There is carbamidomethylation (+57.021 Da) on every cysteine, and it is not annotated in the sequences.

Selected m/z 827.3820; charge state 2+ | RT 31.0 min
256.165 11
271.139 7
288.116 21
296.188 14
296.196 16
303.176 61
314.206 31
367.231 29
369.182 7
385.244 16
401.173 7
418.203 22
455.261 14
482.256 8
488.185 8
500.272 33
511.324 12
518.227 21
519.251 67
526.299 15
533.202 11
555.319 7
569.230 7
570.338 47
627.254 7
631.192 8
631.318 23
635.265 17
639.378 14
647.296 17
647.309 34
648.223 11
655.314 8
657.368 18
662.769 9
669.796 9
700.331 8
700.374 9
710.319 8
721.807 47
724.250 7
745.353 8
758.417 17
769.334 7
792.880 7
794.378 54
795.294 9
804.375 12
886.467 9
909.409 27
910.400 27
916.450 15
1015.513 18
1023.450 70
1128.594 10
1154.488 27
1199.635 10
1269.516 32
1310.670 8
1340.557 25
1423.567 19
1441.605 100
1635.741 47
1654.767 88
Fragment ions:
| m/z | ion |
|---|---|
| 303.18 | y2 +QR |
| 418.20 | y3 +D |
| 519.25 | y4 +T |
| 647.31 | y5 +Q |
| 794.38 | y6 +F |
| 909.41 | y7 +D |
| 1023.45 | y8 +N |
| 1154.49 | y9 +M |
| 1269.52 | y10 +D |
| 635.27 | y10^2 |
| 1340.56 | y11 +A |
| 1441.61 | y12 +T |
| 314.21 | b3 +VIT |
| 385.24 | b4 +A |
| 500.27 | b5 +D |
| 631.32 | b6 +M |
| 745.35 | b7 +N |
| 401.17 | y3-NH3 |
| 569.23 | y9-NH3^2 |
| 1423.57 | y12-H2O |
| 769.33 | y13-NH3^2 |
| 296.20 | b3-H2O |
| 367.23 | b4-H2O |
| 482.26 | b5-H2O |
Peptide call: VITADMNDFQTDQR [99%]
Theoretical neutral mass: 1652.7464 Da | Precursor mass error: +1.8 ppm | Backbone bonds with an ion: 11 of 13 | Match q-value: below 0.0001 | Source protein: Cyclopropane fatty acid synthase-like protein (CCNA_02684, A0A0H3CCT6) | Location: 170-183 | Measured neutral mass: 1652.749 Da | Order taken from the database: V1-I2, Q13-R14
Probable co-eluting peptide: ALAAQALEQTSPQAVR, 2+, precursor 827.45. Ions: b3 256.17, b5 455.26, b6 526.30, y5 570.34, b7 639.38, y6 657.37, y7 758.42, y9 1015.51, y10 1128.59, y11 1199.64

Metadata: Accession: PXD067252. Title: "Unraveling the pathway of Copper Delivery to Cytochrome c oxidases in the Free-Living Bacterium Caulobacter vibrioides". The sample analysed here came from Caulobacter vibrioides NA1000. Sample conditions: strain: NA1000; material: whole cells. Protease: trypsin. The mass spectrometer was timsTOF Pro.